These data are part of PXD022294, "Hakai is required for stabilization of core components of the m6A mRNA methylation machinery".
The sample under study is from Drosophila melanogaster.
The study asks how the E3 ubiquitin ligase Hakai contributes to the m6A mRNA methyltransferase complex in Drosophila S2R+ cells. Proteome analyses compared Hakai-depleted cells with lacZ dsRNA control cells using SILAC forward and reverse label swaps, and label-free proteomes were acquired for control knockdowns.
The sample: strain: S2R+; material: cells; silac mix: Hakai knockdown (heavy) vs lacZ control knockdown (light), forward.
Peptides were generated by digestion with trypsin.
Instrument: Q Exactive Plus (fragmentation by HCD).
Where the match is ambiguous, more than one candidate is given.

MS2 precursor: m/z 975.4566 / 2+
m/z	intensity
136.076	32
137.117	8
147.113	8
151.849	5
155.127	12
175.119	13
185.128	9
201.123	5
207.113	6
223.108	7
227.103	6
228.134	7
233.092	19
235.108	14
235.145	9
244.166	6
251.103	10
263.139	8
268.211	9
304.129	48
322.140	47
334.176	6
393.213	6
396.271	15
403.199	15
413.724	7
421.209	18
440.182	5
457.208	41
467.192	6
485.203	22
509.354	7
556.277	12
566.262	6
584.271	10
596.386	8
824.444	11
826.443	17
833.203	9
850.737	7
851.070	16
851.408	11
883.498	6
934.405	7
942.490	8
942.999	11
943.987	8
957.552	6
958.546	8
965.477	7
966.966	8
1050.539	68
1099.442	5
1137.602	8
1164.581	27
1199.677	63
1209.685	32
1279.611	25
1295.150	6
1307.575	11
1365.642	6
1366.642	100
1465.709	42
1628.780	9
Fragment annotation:
155.127	y1
268.211	y2
396.271	y3
509.354	y4
596.386	y5
824.444	y6
1050.539	y8
1164.581	y9
1279.611	y10
1366.642	y11
1465.709	y12
1628.780	y13
251.103	b2
322.140	b3
485.203	b4
584.271	b5
137.117	y1-H2O
233.092	b2-H2O
304.129	b3-H2O
467.192	b4-H2O
566.262	b5-H2O
223.108	a2
457.208	a4
556.277	a5
201.123	internal SI
207.113	internal AY-CO
227.103	internal PE
235.108	internal AY
235.145	internal YV-CO
263.139	internal YV
334.176	internal AYV
421.209	internal SAYV
136.076	imm(Y)
Best match: YSAYVSDNPEC(+125.05)SIQLK(+8.01) - 99%
Elemental formula: C79[13C]6H128N18[15N]2O30S | Calculated monoisotopic mass: 1948.8968 Da | Precursor error: +1.0 ppm | Matched intensity: 66% | Protein: Terminal uridylyltransferase Tailor (Tailor, Q9VI58) | Location: 494-509